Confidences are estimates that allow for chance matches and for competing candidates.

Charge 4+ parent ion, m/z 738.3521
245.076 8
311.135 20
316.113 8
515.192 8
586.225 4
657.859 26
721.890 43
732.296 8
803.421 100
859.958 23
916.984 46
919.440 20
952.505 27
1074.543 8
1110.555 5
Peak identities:
657.859 y(12)^2
721.890 y(13)^2
803.421 y(14)^2
859.958 y(15)^2
916.984 y(16)^2
952.505 y(17)^2
1074.543 y(19)^2
732.296 b(7)
515.192 b(5)-17
586.225 b(6)-17
245.076 DE internal
316.113 EAD internal
What it could be:
1. QGSMQAEADEANLYQAENRGELKGNVK [0.90]
Chemical formula: C121H196N38O46S
Precursor mass error: -3.2 ppm
Matched intensity: 88%
Bond coverage: 8 of 26
Protein's organism: Pseudomonas putida
Order not shown by the fragments: Q1-E7, D9-E10, A16-K27

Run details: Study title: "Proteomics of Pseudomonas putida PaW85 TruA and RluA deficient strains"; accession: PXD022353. Species sampled: Pseudomonas putida KT2440. Recorded for this sample: strain: PaW85 (KT2440 isogenic); material: whole cells; genotype: wild type; medium: M9 glucose + casamino acids; time: mid-log phase. Digestion was done with trypsin. The spectra were recorded on LTQ Orbitrap XL.